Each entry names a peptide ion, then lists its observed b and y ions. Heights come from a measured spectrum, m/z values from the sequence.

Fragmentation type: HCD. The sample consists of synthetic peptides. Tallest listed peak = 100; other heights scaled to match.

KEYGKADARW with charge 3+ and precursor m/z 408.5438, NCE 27
• 803.416 = 20 <y7>
• 792.389 = 2 <b7>
• 746.394 = 5 <y6>
• 677.362 = 1 <b6>
• 618.299 = 72 <y5>
• 606.325 = 10 <b5>
• 548.265 = 100 <y9++>
• 547.262 = 79 <y4>
• 510.267 = 4 <b9++>
• 483.743 = 67 <y8++>
• 478.230 = 13 <b4>
• 432.235 = 92 <y3>
• 421.208 = 4 <b3>
• 402.212 = 31 <y7++>
• 396.698 = 7 <b7++>
• 373.701 = 13 <y6++>
• 361.198 = 7 <y2>
• 339.184 = 6 <b6++>
• 309.653 = 5 <y5++>
• 303.666 = 2 <b5++>
• 274.135 = 1 <y4++>
• 258.145 = 3 <b2>
• 216.621 = 1 <y3++>
• 205.097 = 4 <y1>

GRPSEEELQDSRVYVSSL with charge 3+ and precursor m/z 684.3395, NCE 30
• 1153.585 = 7 <y10>
• 1141.512 = 22 <b10>
• 1025.526 = 11 <y9>
• 960.458 = 33 <b17++>
• 916.942 = 58 <b16++>
• 910.499 = 6 <y8>
• 898.427 = 12 <b8>
• 873.426 = 81 <b15++>
• 823.892 = 100 <b14++>
• 785.342 = 42 <b7>
• 742.360 = 43 <b13++>
• 692.826 = 30 <b12++>
• 656.300 = 12 <b6>
• 614.776 = 1 <b11++>
• 571.260 = 1 <b10++>
• 568.298 = 2 <y5>
• 527.257 = 7 <b5>
• 513.746 = 7 <b9++>
• 449.717 = 13 <b8++>
• 405.234 = 3 <y4>
• 398.215 = 1 <b4>
• 393.175 = 9 <b7++>
• 328.654 = 2 <b6++>
• 306.166 = 21 <y3>
• 219.134 = 64 <y2>
• 214.130 = 10 <b2>
• 132.102 = 38 <y1>

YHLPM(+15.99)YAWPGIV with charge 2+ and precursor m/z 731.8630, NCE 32
• 1232.556 = 41 <b10>
• 1078.481 = 76 <b8>
• 892.402 = 57 <b7>
• 821.365 = 9 <b6>
• 658.302 = 6 <b5>
• 571.324 = 9 <y5>
• 539.744 = 8 <b8++>
• 446.705 = 7 <b7++>
• 414.214 = 30 <b3>
• 411.186 = 3 <b6++>
• 385.245 = 100 <y4>
• 301.130 = 20 <b2>
• 231.170 = 26 <y2>
• 118.086 = 3 <y1>

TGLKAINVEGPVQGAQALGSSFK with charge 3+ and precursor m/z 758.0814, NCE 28
• 1346.706 = 8 <y14>
• 1289.685 = 8 <y13>
• 1192.632 = 7 <y12>
• 1179.673 = 15 <b12>
• 1093.564 = 44 <y11>
• 983.552 = 63 <b10>
• 965.505 = 100 <y10>
• 926.531 = 40 <b9>
• 908.484 = 23 <y9>
• 837.446 = 22 <y8>
• 817.947 = 6 <b17++>
• 797.488 = 29 <b8>
• 709.388 = 29 <y7>
• 698.420 = 17 <b7>
• 682.880 = 9 <b14++>
• 673.857 = 28 <y14++>
• 645.346 = 43 <y13++>
• 638.351 = 25 <y6>
• 590.340 = 5 <b12++>
• 584.377 = 18 <b6>
• 547.285 = 7 <y11++>
• 540.806 = 9 <b11++>
• 525.267 = 32 <y5>
• 492.280 = 11 <b10++>
• 471.293 = 6 <b5>
• 468.245 = 9 <y4>
• 399.248 = 6 <b8++>
• 381.213 = 5 <y3>
• 159.076 = 5 <b2>
• 147.113 = 15 <y1>

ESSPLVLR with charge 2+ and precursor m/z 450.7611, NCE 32
• 771.472 = 9 <y7>
• 684.440 = 30 <y6>
• 597.408 = 99 <y5>
• 514.251 = 1 <b5>
• 500.355 = 65 <y4>
• 387.271 = 86 <y3>
• 342.724 = 5 <y6++>
• 304.114 = 1 <b3>
• 299.208 = 100 <y5++>
• 288.203 = 62 <y2>
• 250.681 = 1 <y4++>
• 217.082 = 5 <b2>
• 175.119 = 29 <y1>

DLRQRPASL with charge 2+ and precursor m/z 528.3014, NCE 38
• 671.383 = 17 <y6>
• 669.379 = 1 <b5>
• 543.325 = 4 <y5>
• 513.278 = 2 <b4>
• 470.788 = 100 <y8++>
• 462.754 = 4 <b8++>
• 419.238 = 3 <b7++>
• 414.246 = 49 <y7++>
• 387.224 = 6 <y4>
• 385.219 = 4 <b3>
• 383.720 = 1 <b6++>
• 335.193 = 7 <b5++>
• 229.118 = 4 <b2>
• 219.134 = 11 <y2>
• 132.102 = 6 <y1>